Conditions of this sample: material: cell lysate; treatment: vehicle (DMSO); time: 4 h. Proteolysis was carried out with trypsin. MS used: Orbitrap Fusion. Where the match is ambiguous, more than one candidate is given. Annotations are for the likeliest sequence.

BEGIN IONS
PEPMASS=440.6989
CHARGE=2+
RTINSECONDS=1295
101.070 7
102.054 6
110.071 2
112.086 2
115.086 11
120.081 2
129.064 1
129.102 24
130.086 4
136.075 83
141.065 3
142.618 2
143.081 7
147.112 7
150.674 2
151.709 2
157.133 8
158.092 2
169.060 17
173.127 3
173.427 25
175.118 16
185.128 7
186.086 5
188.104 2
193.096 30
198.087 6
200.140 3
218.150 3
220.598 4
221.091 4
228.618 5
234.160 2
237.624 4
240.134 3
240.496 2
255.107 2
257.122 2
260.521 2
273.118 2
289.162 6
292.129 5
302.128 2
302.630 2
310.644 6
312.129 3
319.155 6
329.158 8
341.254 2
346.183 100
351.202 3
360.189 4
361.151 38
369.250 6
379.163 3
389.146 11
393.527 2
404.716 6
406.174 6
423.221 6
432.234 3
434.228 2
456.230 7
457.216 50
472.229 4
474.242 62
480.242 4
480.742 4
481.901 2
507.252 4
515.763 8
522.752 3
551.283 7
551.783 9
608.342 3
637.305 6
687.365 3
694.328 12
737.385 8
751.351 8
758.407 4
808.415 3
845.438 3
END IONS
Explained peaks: 175.118 y1 | 289.162 y2 | 346.183 y3 | 474.242 y4 | 237.624 y4++ | 637.305 y5 | 319.155 y5++ | 694.328 y6 | 751.351 y7 | 158.092 y1-NH3 | 329.158 y3-NH3 | 456.230 y4-H2O | 457.216 y4-NH3 | 310.644 y5-NH3++ | 169.060 b2-H2O | 389.146 b4-H2O | 102.054 a1 | 186.086 internal-QG | 193.096 internal-GY-CO | 221.091 internal-GY | 292.129 internal-YQ | 406.174 internal-GGYQ | 101.070 immonium Q | 112.086 immonium R-NH3 | 136.075 immonium Y
Likeliest peptide: EGGYQGNR
Conf.: 99%
Elemental formula: C35H53N13O14
Theoretical neutral mass: 879.3835 Da
Explained intensity: 61%
Cleavages seen: 7 of 7